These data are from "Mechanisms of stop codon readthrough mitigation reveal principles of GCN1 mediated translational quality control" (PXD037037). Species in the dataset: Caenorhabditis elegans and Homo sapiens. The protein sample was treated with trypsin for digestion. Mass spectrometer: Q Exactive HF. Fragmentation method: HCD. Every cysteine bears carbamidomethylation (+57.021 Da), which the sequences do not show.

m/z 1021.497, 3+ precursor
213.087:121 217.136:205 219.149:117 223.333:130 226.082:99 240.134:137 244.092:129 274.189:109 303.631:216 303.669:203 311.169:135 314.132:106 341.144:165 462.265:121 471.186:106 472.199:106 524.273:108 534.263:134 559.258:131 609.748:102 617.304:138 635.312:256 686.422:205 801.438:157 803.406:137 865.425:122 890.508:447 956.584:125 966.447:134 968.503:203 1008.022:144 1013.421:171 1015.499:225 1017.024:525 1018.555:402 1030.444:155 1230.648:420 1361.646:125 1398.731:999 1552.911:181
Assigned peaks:
274.19  y2+ +VR
462.27  y4+ +ST
890.51  y8+
1018.56  y9+ +Q
1230.65  y11+ +PD
1398.73  y13+ +PA
968.50  y18++
1017.02  y19++ +P
244.09  b2+ +EN
472.20  b4+ +LD
1030.44  b9+
1008.02  y19-H2O++
226.08  b2-H2O+
966.45  b9-CH4SO+
1013.42  b9-NH3+
1015.50  parent-H2O+++
213.09  int(DP)
341.14  int(PDQ)
534.26  int(PPPNQ)
635.31  int(PPPNQT)
Call: ENLDPSNLM[Oxidation]PPPNQTPAPDQPFALSTVR
Certainty: good
Other candidates: none
PTMs: oxidation on M9; Chemical formula: C133H208N36O45S; Theoretical neutral mass: 3061.4815 Da; Matched intensity: 64%; Bond coverage: 10 of 27; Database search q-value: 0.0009; Source protein: Holocytochrome c-type synthase (HCCS, P53701); Location: 77-104; Observed mass: 3061.469 Da; Stretches of unproven order: E1-N2, L3-D4, P5-M9, P11-T15, P16-A17, P18-D19, P21-L24, S25-T26, V27-R28